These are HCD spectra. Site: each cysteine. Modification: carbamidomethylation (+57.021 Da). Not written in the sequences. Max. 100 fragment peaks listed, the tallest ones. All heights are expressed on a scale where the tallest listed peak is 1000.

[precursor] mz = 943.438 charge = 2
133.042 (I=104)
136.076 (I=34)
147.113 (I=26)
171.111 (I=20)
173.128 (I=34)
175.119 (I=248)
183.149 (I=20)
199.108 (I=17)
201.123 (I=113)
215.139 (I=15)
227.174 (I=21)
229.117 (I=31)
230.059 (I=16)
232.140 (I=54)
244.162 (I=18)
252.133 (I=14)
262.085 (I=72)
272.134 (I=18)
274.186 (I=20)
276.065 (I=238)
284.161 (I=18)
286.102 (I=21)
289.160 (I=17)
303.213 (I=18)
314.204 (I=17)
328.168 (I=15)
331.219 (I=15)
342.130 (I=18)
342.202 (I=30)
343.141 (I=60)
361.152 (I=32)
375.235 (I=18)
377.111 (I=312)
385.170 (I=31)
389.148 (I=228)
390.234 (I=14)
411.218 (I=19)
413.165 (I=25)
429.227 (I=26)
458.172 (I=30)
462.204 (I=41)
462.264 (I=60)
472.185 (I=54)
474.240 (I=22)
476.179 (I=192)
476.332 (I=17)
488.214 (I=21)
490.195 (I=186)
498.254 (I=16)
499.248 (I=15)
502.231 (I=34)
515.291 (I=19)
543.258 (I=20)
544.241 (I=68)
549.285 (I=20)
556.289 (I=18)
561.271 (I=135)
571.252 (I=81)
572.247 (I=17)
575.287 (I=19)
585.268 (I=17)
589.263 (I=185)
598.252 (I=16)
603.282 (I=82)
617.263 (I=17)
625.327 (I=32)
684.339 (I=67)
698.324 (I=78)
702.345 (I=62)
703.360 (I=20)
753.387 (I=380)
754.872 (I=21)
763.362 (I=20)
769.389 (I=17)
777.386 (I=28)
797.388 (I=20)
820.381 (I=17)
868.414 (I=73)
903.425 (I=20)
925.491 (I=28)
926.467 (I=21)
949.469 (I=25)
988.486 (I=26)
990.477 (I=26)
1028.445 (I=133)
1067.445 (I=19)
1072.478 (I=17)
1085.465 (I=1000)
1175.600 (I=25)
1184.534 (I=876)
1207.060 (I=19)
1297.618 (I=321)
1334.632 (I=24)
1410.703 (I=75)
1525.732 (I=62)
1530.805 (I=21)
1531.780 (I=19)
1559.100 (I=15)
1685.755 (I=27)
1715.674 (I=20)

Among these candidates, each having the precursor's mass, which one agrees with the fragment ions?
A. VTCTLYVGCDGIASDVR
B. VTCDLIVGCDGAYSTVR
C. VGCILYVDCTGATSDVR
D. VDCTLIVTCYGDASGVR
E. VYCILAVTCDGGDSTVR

B, that is, VTCDLIVGCDGAYSTVR. Matches among the b and y ions: 9 for A, 20 for B, 2 for C, 9 for D and 5 for E.

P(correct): 99%
Assignments: 1085.465 y10; 1184.534 y11; 753.387 y7; 1297.618 y12; 377.111 internal-TCD; 175.119 y1; 276.065 internal-CD; 389.148 internal-CDL; 476.179 b4; 490.195 internal-TCDL; 589.263 b5; 561.271 a5; 1028.445 y9; 201.123 b2; 133.042 imm(C(cam)); 571.252 b5-H2O; 1410.703 y13; 868.414 y8; 262.085 internal-TC; 684.339 b6-H2O; 702.345 b6; 1525.732 y14; 343.141 b3-H2O; 462.264 y4; 502.231 internal-CDLI; 136.076 imm(Y); 173.128 a2; 625.327 y5; 361.152 b3; 229.117 internal-DL; 458.172 b4-H2O; 342.202 internal-DLI; 1685.755 y15; 227.174 internal-LI; 763.362 y14²⁺; 274.186 y2; 1067.445 y10-H2O; 375.235 y3